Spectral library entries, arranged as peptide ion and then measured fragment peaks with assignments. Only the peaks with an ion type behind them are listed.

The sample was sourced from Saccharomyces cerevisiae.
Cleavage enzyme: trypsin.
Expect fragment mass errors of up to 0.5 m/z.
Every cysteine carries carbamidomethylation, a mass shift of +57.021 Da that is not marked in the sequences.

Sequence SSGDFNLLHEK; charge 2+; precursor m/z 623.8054
(329.16 29)[b4-H2O] (413.25 58)[y3]
(450.79 21)[y7^2] (466.23 29)[a5]
(476.21 22)[b5-H2O] (509.33 20)[y4-NH3]
(526.34 100)[y4] (536.81 79)[y9^2]
(614.85 69)[p-H2O^2] (621.41 20)[y5-H2O]
(639.42 26)[y5] (703.35 25)[b7-H2O]
(721.34 20)[b7] (736.44 29)[y6-NH3]
(753.46 48)[y6] (883.50 24)[y7-NH3]
(1015.56 19)[y8]
Chance of being right: 0.99

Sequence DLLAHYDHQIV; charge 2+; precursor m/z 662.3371
(342.24 20)[b3] (413.28 16)[b4]
(491.78 24)[y8^2] (496.33 4)[y4]
(522.34 4)[a5] (547.30 100)[b9^2]
(550.34 8)[b5] (603.84 28)[b10^2]
(653.37 11)[p-H2O^2] (911.47 8)[y7]
(965.48 14)[b8] (966.50 9)[b8 isotope]
(982.52 7)[y8]
Chance of being right: 0.99

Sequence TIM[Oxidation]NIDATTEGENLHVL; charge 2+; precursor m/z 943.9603
(362.21 72)[b3] (476.26 30)[b4]
(561.35 40)[a5] (572.33 19)[b5-NH3]
(589.34 58)[b5] (590.34 18)[b5 isotope]
(687.34 30)[b6-NH3] (704.37 31)[b6]
(781.46 100)[y7] (836.94 25)[y15^2]
(878.45 36)[b16^2]
Chance of being right: 0.99

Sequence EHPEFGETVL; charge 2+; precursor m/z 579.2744
(231.21 12)[y2] (267.15 10)[b2]
(622.30 18)[b5-H2O] (640.31 19)[b5]
(697.34 24)[b6] (826.38 57)[b7]
(827.38 19)[b7 isotope] (909.42 100)[b8-H2O]
(910.42 21)[b8-H2O isotope] (927.43 76)[b8]
(928.43 54)[b8 isotope]
Chance of being right: 0.98